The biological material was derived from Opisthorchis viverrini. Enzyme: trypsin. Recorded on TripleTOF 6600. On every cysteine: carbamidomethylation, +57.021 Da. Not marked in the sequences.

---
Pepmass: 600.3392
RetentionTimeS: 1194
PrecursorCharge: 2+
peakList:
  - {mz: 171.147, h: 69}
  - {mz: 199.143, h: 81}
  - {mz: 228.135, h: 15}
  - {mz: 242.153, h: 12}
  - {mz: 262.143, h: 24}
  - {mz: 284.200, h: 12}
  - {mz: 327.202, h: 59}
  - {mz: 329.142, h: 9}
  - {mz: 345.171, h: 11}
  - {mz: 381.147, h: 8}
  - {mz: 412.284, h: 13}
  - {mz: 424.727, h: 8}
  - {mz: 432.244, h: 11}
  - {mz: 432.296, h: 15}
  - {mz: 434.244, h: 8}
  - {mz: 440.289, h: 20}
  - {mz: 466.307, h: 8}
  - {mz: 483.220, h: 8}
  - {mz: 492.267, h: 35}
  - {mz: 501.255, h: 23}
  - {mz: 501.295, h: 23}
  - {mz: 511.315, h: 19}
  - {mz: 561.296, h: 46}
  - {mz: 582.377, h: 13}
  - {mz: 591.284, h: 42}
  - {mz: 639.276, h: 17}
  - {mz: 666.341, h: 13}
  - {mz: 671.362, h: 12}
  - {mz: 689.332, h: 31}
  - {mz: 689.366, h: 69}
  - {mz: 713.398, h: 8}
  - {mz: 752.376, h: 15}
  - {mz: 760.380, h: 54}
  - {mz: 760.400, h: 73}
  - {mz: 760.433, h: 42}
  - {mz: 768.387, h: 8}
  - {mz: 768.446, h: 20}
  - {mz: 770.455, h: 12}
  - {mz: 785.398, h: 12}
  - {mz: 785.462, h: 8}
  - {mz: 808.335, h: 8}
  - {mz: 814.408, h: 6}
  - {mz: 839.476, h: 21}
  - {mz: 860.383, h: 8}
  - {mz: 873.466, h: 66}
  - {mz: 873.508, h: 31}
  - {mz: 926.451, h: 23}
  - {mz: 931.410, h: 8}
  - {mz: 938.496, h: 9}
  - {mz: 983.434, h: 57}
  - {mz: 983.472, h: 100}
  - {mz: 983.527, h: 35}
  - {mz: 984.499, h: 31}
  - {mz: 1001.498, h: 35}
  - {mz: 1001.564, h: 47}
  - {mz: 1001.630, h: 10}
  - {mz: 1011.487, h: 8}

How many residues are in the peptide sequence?
Residues: 11.

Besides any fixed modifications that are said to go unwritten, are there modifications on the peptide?
The answer is no.

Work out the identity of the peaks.
* 561.30 = y5
* 689.37 = y6
* 760.40 = y7
* 873.47 = y8
* 199.14 = b2
* 327.20 = b3
* 440.29 = b4
* 511.32 = b5
* 839.48 = b8
* 983.53 = y9-H2O
* 984.50 = y9-NH3
* 492.27 = y9-H2O++
* 171.15 = a2
* 228.14 = internal VQ
* 329.14 = internal AQE

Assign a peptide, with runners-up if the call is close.
1) VVQLAQEAVSR: 0.99